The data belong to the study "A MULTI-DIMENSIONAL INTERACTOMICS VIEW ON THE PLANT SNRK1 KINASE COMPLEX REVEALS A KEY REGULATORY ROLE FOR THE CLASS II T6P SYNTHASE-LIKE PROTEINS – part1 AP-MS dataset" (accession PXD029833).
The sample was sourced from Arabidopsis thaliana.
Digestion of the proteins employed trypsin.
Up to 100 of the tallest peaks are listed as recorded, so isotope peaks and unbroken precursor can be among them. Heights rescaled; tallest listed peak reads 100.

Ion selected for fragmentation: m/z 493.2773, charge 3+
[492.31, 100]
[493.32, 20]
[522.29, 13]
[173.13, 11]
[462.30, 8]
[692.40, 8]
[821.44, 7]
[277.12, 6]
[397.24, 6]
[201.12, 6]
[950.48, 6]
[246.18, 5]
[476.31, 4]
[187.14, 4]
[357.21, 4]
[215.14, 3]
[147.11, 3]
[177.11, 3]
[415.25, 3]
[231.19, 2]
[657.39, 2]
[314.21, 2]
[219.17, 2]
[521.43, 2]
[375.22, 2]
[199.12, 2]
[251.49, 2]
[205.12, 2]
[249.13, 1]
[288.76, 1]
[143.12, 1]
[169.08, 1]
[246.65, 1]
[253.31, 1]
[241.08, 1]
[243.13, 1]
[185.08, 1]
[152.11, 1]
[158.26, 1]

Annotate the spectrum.
147.11 y1
246.18 y2
375.22 y3
522.29 y4
692.40 y6
821.44 y7
950.48 y8
201.12 b2
314.21 b3
415.25 b4
357.21 y3-H2O
397.24 b4-H2O
173.13 a2
187.14 LT-CO internal
215.14 LT internal
243.13 IE internal
249.13 FE-CO internal
277.12 FE internal

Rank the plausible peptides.
SLLTIEEGIFEVK (99%)

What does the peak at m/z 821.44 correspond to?
The peak at m/z 821.44 is the ion y7, which here means the last 7 residues (EGIFEVK), charge 1+.

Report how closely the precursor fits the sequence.
Compared with the calculated m/z (493.2765), the error amounts to +1.7 ppm.

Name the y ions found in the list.
y1, y2, y3, y4, y6, y7 and y8.